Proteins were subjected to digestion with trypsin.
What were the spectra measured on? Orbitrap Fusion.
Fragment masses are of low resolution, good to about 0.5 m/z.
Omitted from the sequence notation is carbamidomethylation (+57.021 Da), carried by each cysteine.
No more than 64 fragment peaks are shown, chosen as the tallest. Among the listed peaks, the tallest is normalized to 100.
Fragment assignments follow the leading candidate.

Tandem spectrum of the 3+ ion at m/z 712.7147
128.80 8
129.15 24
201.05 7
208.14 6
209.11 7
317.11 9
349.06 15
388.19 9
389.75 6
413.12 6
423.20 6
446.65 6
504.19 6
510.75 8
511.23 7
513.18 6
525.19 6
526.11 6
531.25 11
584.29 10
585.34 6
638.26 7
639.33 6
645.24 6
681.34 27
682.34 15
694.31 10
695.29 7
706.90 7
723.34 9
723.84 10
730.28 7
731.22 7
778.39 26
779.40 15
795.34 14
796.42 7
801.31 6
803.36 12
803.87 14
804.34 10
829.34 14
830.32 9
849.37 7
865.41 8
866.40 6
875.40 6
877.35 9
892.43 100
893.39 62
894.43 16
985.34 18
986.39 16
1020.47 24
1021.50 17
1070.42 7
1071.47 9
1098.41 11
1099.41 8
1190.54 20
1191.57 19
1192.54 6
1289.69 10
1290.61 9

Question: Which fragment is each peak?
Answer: 531.25 [y5]; 694.31 [y6 +Y]; 795.34 [y7 +T]; 892.43 [y8 +P]; 446.65 [y8²⁺]; 1020.47 [y9 +K]; 510.75 [y9²⁺]; 1190.54 [y11 +GI]; 1289.69 [y12 +V]; 645.24 [y12²⁺]; 723.84 [y14²⁺ +GV]; 877.35 [y16²⁺ +FC]; 778.39 [y7-NH3]; 875.40 [y8-NH3]; 209.11 [b2-NH3]; 730.28 [b7-H2O]; 829.34 [b8-H2O]; 985.34 [b10-H2O]; 803.36 [b15²⁺ or y15²⁺]; 779.40 [y7-NH3 isotope]; 796.42 [y7 isotope]; 893.39 [y8 isotope]; 1021.50 [y9 isotope]; 1191.57 [y11 isotope]; 1290.61 [y12 isotope]

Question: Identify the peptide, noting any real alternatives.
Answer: QPASFCGVVGIKPTYGLVSR, 99%